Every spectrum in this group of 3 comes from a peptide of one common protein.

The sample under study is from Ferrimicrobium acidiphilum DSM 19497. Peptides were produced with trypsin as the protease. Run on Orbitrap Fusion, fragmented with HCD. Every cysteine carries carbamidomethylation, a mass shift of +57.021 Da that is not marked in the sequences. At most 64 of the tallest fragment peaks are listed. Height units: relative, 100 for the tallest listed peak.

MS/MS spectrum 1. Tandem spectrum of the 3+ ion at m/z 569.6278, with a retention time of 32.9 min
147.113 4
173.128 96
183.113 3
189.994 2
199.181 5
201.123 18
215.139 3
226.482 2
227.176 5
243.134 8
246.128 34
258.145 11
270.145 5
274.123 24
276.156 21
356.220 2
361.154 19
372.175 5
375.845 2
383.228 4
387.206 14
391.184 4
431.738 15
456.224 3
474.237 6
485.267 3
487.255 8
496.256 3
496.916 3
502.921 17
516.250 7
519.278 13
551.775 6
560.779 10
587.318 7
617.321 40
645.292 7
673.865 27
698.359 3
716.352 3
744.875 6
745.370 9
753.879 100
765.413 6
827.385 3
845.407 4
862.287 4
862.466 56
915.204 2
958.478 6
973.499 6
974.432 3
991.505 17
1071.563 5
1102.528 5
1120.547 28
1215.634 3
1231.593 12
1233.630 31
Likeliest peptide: SICLLEQ(+0.98)PFVKDEK (near certain)
Labelled peaks:
* 147.113 = y1
* 173.128 = a2
* 183.113 = b2-H2O
* 199.181 = internal LL-CO
* 201.123 = b2
* 215.139 = internal LE-CO
* 227.176 = internal LL
* 243.134 = internal LE
* 246.128 = internal IC-CO
* 258.145 = y2-H2O
* 274.123 = internal IC
* 276.156 = y2
* 356.220 = internal LLE
* 361.154 = b3
* 372.175 = internal LEQ(+0.98)
* 387.206 = internal ICL
* 391.184 = y3
* 431.738 = y7(2+)
* 456.224 = b4-H2O
* 474.237 = b4
* 487.255 = y8-H2O(2+)
* 496.256 = y8(2+)
* 502.921 = y12(3+)
* 516.250 = internal CLLE
* 519.278 = y4
* 551.775 = y9-H2O(2+)
* 560.779 = y9(2+)
* 587.318 = b5
* 617.321 = y10(2+)
* 673.865 = y11(2+)
* 698.359 = b6-H2O
* 744.875 = y12-H2O(2+)
* 745.370 = y12-NH3(2+)
* 753.879 = y12(2+)
* 765.413 = y6
* 827.385 = b7-H2O
* 845.407 = b7
* 862.466 = y7
* 973.499 = y8-H2O
* 991.505 = y8
* 1102.528 = y9-H2O
* 1120.547 = y9
* 1215.634 = y10-H2O
* 1233.630 = y10

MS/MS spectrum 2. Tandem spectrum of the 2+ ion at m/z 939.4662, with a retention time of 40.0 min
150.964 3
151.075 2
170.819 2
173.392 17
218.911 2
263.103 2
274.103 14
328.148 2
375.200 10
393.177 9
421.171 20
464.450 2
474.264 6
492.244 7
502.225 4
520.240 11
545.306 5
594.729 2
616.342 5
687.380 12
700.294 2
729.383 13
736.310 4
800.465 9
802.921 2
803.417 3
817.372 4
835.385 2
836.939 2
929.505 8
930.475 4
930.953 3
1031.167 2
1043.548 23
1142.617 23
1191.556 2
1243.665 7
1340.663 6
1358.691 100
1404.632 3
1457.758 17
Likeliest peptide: SADFVN(+0.98)TVNEIAAAVAER (near certain)
Labelled peaks:
* 263.103 = internal DF
* 274.103 = b3
* 375.200 = y3
* 393.177 = a4
* 421.171 = b4
* 474.264 = y4
* 492.244 = a5
* 502.225 = b5-H2O
* 520.240 = b5
* 545.306 = y5
* 616.342 = y6
* 687.380 = y7
* 729.383 = y14(2+)
* 736.310 = b7
* 800.465 = y8
* 802.921 = y15(2+)
* 803.417 = y15(2+) 13C
* 817.372 = b8-H2O
* 835.385 = b8
* 929.505 = y9
* 930.953 = precursor-NH3(2+)
* 1043.548 = y10
* 1142.617 = y11
* 1191.556 = b11
* 1243.665 = y12
* 1358.691 = y13
* 1457.758 = y14

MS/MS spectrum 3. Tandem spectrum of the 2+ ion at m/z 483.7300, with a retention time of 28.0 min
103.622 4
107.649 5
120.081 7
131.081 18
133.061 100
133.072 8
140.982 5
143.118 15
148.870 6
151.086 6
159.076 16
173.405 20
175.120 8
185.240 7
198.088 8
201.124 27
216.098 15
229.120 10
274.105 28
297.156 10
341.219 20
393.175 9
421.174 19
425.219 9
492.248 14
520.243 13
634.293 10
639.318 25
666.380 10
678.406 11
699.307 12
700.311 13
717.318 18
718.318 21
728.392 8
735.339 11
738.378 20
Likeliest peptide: SADFVNTVN (near certain)
Labelled peaks:
* 120.081 = imm F
* 131.081 = a2
* 133.061 = y1
* 159.076 = b2
* 198.088 = internal NT-H2O
* 201.124 = internal TV
* 216.098 = internal NT
* 274.105 = b3
* 421.174 = b4
* 492.248 = a5
* 520.243 = b5
* 634.293 = b6
* 717.318 = b7-H2O
* 718.318 = b7-NH3
* 735.339 = b7

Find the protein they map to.
Elongation factor Ts (tsf, A0A0D8FVW0).

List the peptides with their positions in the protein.
SADFVNTVN (87-95), SADFVNTVNEIAAAVAER (87-104), SICLLEQPFVKDEK (230-243).

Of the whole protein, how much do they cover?
The coverage comes to 32 of 265 residues, or 12%.